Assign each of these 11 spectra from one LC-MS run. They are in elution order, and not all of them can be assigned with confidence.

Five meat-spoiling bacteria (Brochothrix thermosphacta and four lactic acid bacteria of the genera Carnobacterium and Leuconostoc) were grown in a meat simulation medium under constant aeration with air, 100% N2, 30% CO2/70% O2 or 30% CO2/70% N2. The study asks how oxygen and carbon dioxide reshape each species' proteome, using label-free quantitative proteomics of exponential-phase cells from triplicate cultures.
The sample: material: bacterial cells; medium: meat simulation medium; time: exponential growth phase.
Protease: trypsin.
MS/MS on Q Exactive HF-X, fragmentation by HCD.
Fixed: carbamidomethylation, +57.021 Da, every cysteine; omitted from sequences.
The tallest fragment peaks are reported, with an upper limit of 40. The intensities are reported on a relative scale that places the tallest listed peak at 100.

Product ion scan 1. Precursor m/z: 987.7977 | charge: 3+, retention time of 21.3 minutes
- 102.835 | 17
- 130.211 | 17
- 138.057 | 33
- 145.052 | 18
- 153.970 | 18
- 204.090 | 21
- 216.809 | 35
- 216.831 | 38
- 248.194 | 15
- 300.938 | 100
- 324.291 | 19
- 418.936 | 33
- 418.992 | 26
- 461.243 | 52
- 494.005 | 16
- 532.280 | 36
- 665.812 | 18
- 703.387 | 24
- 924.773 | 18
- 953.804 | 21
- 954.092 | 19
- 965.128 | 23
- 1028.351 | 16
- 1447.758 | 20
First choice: no confident match

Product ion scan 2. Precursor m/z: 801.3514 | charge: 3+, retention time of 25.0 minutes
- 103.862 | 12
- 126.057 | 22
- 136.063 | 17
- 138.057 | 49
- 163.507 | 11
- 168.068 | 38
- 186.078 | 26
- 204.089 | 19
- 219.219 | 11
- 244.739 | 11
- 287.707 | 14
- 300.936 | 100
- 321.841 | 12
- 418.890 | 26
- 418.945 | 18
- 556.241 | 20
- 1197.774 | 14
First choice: no reliable match

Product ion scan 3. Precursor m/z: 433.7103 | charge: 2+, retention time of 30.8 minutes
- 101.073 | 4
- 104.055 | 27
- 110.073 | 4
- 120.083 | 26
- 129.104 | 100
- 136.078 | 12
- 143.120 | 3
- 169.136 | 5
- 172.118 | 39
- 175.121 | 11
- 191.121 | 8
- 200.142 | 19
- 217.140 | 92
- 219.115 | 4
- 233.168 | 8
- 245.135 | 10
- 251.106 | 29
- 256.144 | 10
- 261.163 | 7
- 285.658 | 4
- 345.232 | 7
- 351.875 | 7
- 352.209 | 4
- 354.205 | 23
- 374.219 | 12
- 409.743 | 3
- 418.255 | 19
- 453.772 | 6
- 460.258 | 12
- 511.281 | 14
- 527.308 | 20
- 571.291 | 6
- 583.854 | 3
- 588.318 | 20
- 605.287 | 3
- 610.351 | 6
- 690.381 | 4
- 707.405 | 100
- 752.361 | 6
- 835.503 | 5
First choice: NFESDVR
Chance of being right: 50%
Close rivals: something unlisted (50%)
Assigned peaks: 120.083 (immonium F); 175.121 (y1+); 605.287 (y5+); 752.361 (y6+)

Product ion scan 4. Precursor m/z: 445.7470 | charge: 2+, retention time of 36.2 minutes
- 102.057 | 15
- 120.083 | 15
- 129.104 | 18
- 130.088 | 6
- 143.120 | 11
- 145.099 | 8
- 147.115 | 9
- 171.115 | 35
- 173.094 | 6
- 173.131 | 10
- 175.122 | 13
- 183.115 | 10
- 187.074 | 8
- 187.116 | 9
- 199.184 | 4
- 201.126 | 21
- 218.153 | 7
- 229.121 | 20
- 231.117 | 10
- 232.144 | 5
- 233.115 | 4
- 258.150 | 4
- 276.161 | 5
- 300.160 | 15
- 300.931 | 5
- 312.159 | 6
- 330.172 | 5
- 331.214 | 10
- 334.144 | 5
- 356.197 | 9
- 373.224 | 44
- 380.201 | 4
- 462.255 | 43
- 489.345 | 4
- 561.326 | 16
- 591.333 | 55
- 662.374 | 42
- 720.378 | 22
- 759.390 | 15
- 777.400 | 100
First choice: IDTVMVGR
Chance of being right: 99%
Modified residues: none
Calculated monoisotopic mass: 889.4691 Da
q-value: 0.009
Assigned peaks: 175.122 (y1+); 201.126 (a2+); 229.121 (b2+); 232.144 (y2+); 312.159 (b3-H2O+); 330.172 (b3+); 331.214 (y3+); 380.201 (y7-H2O++); 462.255 (y4+); 561.326 (y5+); 662.374 (y6+); 759.390 (y7-H2O+); 777.400 (y7+)

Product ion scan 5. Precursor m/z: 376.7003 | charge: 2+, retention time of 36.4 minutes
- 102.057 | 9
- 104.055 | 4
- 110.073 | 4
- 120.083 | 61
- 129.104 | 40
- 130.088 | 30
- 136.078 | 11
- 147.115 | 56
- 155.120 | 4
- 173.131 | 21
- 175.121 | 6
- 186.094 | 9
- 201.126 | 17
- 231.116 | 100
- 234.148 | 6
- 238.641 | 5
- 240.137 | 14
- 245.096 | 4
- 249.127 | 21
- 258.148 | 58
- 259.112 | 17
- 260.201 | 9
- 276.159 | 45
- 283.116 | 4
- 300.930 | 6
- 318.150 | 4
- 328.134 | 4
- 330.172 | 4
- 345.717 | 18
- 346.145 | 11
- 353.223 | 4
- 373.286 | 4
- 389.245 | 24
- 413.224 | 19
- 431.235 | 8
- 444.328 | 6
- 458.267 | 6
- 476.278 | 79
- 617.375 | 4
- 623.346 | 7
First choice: none found

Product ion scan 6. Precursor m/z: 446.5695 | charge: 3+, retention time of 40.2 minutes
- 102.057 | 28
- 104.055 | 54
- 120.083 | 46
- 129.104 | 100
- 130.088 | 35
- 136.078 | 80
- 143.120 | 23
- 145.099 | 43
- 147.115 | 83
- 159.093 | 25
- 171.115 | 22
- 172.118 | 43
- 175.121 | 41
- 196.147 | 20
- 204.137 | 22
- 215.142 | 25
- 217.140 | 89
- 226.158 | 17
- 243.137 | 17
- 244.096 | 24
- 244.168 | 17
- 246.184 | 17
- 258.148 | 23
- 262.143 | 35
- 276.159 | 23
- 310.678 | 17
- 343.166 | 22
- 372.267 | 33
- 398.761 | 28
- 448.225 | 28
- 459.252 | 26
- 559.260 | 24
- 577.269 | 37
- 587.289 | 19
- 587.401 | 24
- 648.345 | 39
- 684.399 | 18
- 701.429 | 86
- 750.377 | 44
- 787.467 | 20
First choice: LDKGAYIEWDK
Chance of being right: 99%
Modified residues: none
Calculated monoisotopic mass: 1336.6663 Da
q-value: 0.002
Assigned peaks: 102.057 (immonium E); 129.104 (y1-H2O+); 130.088 (y1-NH3+); 136.078 (immonium Y); 147.115 (y1+); 159.093 (immonium W); 262.143 (y2+); 448.225 (y3+); 559.260 (y4-H2O+); 577.269 (y4+); 587.289 (b10-H2O++); 648.345 (b6+)

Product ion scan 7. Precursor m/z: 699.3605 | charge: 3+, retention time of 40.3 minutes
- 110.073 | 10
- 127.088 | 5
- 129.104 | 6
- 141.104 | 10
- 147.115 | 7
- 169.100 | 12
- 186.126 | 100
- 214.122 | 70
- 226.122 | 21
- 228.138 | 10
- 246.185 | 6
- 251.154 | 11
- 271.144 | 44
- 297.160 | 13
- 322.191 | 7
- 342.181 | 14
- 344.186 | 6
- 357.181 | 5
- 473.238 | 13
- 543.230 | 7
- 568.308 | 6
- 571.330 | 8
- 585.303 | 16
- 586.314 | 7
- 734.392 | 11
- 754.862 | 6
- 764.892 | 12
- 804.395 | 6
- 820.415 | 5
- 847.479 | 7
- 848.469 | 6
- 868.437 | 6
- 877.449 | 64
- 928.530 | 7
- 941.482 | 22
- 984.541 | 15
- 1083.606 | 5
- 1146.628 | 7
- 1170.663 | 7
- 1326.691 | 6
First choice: unidentified

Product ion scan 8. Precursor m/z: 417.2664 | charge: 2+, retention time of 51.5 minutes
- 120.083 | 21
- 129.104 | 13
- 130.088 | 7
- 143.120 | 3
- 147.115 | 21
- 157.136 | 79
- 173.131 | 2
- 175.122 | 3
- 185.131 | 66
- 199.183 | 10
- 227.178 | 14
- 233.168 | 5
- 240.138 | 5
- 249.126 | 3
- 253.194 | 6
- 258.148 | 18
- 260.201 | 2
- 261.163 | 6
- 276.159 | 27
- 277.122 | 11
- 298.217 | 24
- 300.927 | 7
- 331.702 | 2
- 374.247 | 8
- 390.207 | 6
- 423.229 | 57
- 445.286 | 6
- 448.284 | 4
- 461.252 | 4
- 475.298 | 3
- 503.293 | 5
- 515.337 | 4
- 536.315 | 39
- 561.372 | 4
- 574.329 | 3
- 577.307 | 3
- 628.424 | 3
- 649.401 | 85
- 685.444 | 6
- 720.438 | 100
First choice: ALIEFIK
Chance of being right: 60%
Close rivals: something unlisted (40%)
Assigned peaks: 120.083 (immonium F); 129.104 (y1-H2O+); 130.088 (y1-NH3+); 147.115 (y1+); 157.136 (a2+); 185.131 (b2+); 199.183 (internal-LI-CO); 227.178 (internal-LI); 233.168 (internal-FI-CO); 249.126 (internal-EF-CO); 260.201 (y2+); 261.163 (internal-FI); 277.122 (internal-EF); 298.217 (b3+); 390.207 (internal-IEF); 503.293 (internal-LIEF); 536.315 (y4+); 574.329 (b5+); 649.401 (y5+)

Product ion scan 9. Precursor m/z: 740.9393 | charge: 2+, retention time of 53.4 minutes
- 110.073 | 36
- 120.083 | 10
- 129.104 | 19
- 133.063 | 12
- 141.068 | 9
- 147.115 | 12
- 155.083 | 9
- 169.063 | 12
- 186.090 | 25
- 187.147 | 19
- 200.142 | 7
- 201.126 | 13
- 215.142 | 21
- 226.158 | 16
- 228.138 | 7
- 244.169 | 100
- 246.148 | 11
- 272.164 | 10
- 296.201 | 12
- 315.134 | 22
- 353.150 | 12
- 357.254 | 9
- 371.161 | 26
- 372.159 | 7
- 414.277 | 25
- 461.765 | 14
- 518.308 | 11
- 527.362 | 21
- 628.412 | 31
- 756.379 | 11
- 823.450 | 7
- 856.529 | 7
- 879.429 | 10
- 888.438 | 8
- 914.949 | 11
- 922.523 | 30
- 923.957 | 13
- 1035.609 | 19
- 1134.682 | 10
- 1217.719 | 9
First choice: VNNRPELVIVTLN
Chance of being right: 95%
Modified residues: none
Calculated monoisotopic mass: 1479.8409 Da
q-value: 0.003
Assigned peaks: 133.063 (y1+); 228.138 (y2-H2O+); 246.148 (y2+); 461.765 (b8++); 518.308 (b9++); 823.450 (b7+); 922.523 (b8+); 1035.609 (b9+); 1134.682 (b10+); 1217.719 (b11-H2O+)

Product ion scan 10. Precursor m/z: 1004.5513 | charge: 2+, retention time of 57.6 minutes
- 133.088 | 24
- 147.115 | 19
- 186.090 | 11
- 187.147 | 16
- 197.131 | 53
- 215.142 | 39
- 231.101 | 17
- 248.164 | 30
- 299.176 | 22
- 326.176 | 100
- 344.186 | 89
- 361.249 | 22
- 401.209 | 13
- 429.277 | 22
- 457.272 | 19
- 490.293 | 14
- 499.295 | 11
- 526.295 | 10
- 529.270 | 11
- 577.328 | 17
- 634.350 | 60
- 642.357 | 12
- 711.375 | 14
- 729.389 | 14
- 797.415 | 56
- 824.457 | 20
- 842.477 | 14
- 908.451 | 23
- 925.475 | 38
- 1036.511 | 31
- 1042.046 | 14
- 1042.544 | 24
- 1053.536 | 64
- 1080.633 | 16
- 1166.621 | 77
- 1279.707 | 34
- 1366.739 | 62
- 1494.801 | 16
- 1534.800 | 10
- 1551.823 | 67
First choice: ETIIGSQLPFLFEKTER
Chance of being right: 55%
Close rivals: ETIIGSLQPFLFEKTER (10%); something unlisted (35%)
Assigned peaks, taking the likeliest candidate: 187.147 (internal-TI-CO); 197.131 (internal-TI-H2O); 215.142 (internal-TI); 231.101 (b2+); 326.176 (b3-H2O+); 344.186 (b3+); 429.277 (a4+); 457.272 (b4+); 526.295 (y8-H2O++); 711.375 (b7-H2O+); 729.389 (b7+); 824.457 (b8-H2O+); 842.477 (b8+); 1166.621 (y9+); 1279.707 (y10+); 1494.801 (y12+); 1534.800 (y13-NH3+); 1551.823 (y13+)

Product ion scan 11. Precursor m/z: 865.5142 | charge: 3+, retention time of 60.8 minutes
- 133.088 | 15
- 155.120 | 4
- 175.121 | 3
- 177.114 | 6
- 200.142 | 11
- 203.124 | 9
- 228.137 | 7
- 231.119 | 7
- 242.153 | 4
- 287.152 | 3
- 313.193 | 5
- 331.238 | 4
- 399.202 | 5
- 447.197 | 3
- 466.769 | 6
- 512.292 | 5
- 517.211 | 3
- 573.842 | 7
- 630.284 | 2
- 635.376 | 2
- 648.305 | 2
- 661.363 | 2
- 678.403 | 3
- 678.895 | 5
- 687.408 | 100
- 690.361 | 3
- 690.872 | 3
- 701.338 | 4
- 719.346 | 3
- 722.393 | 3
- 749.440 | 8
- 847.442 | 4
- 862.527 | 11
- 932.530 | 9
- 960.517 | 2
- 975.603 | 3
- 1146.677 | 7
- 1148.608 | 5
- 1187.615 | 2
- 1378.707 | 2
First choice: no reliable match